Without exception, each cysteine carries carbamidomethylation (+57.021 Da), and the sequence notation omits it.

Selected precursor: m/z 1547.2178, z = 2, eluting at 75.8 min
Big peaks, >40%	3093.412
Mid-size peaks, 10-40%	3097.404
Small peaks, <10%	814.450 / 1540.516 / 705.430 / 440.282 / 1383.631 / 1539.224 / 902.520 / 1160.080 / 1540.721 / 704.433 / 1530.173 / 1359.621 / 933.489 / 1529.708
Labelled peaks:
704.43 y6
440.28 b5
814.45 b8
3093.41 precursor
Candidates:
1) VLLGGLTCDSDDYYNSEQNMNAIYLPK	0.60
2) anything else	0.40
Measured neutral mass: 3092.421 Da

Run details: The sample is from Flavobacterium johnsoniae. The sample: medium: CYE medium. The proteins had been digested by trypsin. Which instrument? timsTOF Pro.